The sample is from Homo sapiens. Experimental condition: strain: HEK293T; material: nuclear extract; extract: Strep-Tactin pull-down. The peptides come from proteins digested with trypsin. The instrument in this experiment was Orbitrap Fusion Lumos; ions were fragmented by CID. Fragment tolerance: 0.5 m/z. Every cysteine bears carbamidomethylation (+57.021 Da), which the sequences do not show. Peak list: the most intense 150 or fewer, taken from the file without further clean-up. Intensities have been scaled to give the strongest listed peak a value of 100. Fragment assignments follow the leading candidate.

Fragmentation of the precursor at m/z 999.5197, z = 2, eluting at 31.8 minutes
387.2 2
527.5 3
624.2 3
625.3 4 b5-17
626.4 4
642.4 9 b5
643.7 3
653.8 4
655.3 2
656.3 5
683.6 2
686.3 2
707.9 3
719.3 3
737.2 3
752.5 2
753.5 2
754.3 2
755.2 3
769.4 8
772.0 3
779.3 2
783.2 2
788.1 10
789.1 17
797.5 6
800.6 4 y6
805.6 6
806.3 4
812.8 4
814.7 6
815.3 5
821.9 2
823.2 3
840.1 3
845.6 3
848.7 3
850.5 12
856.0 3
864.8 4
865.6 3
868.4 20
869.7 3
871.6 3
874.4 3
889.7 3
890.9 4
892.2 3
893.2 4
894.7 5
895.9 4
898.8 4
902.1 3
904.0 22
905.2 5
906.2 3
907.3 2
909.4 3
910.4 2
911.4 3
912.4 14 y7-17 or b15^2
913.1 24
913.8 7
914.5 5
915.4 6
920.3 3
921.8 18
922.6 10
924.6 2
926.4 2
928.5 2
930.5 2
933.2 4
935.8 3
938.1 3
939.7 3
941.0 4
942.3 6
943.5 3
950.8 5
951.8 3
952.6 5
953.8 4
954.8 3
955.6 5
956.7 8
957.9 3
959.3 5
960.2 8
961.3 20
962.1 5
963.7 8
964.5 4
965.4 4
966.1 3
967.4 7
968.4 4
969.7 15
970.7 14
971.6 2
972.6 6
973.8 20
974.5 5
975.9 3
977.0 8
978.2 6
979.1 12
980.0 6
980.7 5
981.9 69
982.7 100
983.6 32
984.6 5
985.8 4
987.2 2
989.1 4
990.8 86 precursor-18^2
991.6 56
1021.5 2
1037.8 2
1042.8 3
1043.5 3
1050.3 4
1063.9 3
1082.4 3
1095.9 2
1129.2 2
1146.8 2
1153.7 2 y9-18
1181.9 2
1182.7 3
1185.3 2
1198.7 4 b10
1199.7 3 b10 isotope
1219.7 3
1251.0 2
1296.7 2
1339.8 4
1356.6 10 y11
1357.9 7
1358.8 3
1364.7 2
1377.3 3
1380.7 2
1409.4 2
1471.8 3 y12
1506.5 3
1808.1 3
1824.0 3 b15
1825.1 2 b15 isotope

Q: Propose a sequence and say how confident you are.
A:
1. QLERDNAELENLIRER, 95%

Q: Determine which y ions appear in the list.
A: y6, y11 and y12.

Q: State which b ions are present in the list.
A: b5, b10 and b15.

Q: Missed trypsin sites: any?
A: 2 altogether: after R4 and R14.

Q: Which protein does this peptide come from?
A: Keratin, type I cuticular Ha1 (KRT31, Q15323), residues 76 to 91 (shared; other genes: 2).